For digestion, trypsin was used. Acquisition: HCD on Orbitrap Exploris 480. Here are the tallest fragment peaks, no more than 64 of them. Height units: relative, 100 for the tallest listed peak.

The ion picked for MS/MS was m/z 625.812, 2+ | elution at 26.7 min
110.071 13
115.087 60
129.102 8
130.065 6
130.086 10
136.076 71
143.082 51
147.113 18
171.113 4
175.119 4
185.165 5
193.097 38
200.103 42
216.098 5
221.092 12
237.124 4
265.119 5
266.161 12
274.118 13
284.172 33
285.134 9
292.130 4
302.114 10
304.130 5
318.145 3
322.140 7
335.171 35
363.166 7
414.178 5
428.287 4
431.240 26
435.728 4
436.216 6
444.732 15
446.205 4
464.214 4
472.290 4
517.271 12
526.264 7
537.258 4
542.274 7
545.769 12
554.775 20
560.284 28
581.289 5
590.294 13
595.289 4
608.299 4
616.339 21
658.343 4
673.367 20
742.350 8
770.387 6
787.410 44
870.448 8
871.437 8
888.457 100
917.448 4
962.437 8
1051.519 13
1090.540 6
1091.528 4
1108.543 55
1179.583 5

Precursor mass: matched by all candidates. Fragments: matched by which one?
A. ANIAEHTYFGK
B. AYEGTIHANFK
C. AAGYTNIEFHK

Result: C, AAGYTNIEFHK. Matched b and y fragment ions: 3 for A, 3 for B and 18 for C.

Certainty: firm
Peak annotations: 888.457: y7, 136.076: Y immonium, 115.087: a2, 1108.543: y9, 143.082: b2, 787.410: y6, 200.103: b3, 193.097: internal GY-28, 335.171: a4, 284.172: y2, 560.284: y4, 431.240: y3, 554.775: y9^2, 673.367: y5, 147.113: y1, 444.732: y7^2, 110.071: H immonium, 1051.519: y8, 590.294: y10^2, 221.092: internal GY, 545.769: y9-18^2, 266.161: y2-18, 130.086: y1-17, 285.134: internal FH, 871.437: y7-17, 129.102: y1-18, 870.448: y7-18, 542.274: y4-18, 322.140: internal GYT, 526.264: y8^2, 363.166: b4, 770.387: y6-17, 1090.540: y9-18, 436.216: y7-17^2, 581.289: y10-18^2, 216.098: internal TN, 304.130: internal GYT-18, 1179.583: y10, 414.178: internal EFH, 265.119: internal YT, 292.130: internal AGY, 464.214: b5, 237.124: internal YT-28, 435.728: y7-18^2, 446.205: b5-18